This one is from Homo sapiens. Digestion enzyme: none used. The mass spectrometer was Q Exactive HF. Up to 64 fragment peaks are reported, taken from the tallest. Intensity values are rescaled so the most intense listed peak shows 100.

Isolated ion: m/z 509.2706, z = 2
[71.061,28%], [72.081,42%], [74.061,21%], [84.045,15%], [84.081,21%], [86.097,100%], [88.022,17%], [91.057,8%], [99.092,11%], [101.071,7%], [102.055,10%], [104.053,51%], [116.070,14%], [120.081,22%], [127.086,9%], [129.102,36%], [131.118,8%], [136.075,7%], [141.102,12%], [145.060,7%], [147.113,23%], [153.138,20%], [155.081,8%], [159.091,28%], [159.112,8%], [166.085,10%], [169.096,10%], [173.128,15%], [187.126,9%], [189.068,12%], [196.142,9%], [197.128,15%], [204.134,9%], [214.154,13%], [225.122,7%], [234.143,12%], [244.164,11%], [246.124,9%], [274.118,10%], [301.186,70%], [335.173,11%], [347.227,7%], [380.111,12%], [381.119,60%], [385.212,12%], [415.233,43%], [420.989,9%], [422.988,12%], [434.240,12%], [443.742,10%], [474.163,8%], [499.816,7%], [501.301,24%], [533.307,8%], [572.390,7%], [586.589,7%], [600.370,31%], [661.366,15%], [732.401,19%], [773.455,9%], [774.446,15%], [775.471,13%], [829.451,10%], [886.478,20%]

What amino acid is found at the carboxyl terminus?
Lysine, K.

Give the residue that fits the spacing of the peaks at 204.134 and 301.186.
Taking the difference yields 97.052, in agreement with proline (P), residue mass 97.053.

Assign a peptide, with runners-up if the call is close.
  GSSWVSLPGK | 0.99

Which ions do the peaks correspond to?
imm(L/I) (86.10), y_3 (301.19), imm(V) (72.08), y_1-18 (129.10), y_6 (600.37), imm(W) (159.09), y_5 (501.30), y_1 (147.11), imm(K-17) (84.08), y_7-17^2 (385.21), y_2 (204.13), b_2 (145.06)

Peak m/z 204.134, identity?
It is y_2 at m/z 204.134: the last 2 residues (GK), charge 1+.